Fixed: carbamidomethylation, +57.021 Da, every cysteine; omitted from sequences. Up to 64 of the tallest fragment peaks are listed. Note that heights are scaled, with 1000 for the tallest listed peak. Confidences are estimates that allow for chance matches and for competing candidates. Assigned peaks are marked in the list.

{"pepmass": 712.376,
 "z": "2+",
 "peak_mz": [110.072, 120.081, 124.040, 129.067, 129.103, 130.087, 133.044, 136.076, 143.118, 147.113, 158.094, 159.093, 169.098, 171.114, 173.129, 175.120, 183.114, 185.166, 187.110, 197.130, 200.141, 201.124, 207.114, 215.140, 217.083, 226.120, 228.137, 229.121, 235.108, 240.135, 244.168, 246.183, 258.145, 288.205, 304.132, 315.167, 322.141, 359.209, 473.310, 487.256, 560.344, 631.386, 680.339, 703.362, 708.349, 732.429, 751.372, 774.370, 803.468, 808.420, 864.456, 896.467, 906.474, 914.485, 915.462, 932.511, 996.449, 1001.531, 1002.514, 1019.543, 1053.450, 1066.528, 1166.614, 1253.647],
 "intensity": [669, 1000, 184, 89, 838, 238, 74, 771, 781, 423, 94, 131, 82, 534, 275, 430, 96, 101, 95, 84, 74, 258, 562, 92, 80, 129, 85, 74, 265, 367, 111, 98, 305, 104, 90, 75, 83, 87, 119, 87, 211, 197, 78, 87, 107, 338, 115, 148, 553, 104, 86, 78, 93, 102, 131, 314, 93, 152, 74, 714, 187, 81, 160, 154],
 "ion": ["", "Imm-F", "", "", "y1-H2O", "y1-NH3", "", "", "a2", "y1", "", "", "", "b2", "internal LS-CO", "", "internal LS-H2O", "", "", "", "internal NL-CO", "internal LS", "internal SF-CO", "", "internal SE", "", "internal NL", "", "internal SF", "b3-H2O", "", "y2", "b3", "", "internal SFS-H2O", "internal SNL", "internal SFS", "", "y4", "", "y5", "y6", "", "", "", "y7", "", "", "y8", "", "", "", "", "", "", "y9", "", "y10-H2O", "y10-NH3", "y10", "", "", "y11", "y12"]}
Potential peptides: {"GLSFSEATASNLVK": 0.99}
PTMs: none; Formula: C62H102N16O22; Theoretical neutral mass: 1422.7355 Da; Matched intensity: 66%; From protein: Gamma-adducin (ADD3, Q9UEY8); Taxon: Homo sapiens; Observed mass: 1422.737 Da; Residues the ladder does not order: G1-L2, N11-L12

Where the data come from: The biological source of the sample is Homo sapiens. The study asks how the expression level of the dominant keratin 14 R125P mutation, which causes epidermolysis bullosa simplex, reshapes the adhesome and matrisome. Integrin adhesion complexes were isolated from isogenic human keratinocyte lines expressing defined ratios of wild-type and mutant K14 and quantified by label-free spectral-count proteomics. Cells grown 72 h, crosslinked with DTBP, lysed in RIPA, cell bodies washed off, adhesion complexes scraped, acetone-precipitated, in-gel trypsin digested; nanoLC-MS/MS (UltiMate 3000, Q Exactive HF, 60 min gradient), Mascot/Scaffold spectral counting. Conditions of this sample: material: integrin adhesion complexes from keratinocytes; time: 72 h culture; extract: DTBP-crosslinked integrin adhesion complex isolation, in-gel trypsin digestion. The digestion used trypsin. The experiment used Q Exactive HF as its mass spectrometer.